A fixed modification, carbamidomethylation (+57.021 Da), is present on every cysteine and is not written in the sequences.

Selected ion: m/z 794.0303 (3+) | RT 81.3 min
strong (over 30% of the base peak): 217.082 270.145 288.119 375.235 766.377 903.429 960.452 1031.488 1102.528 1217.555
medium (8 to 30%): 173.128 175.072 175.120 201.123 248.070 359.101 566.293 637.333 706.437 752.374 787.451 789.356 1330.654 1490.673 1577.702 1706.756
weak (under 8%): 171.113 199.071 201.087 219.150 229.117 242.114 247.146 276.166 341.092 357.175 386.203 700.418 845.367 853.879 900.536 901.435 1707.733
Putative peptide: SSLSEAVESCIDAAGHEFDVTR, probability 0.99
Modifications: only the fixed ones
Formula: C98H154N28O39S
Theoretical neutral mass: 2379.0649 Da
Mass error: +1.8 ppm
Explained intensity: 85%
Measured neutral mass: 2379.069 Da
Assignments: internal AV = 171.11, internal SL-CO = 173.13, b2 = 175.07, y1 = 175.12, internal SE-H2O = 199.07, internal EA = 201.09, internal SL = 201.12, internal SE = 217.08, internal VE = 229.12, internal SC = 248.07, b3-H2O = 270.15, y2 = 276.17, internal SEA = 288.12, b4-H2O = 357.18, y3 = 375.24, y5 = 637.33, y6 = 766.38, y14²⁺ = 789.36, y15-NH3²⁺ = 845.37, y15²⁺ = 853.88, y7 = 903.43, y8 = 960.45, y9 = 1031.49, y10 = 1102.53, y11 = 1217.56, y12 = 1330.65, y13 = 1490.67, y14 = 1577.70, y15 = 1706.76

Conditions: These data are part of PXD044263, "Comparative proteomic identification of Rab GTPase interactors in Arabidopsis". This sample is of Arabidopsis thaliana origin. Digestion protease: trypsin. Spectrometer: Q Exactive.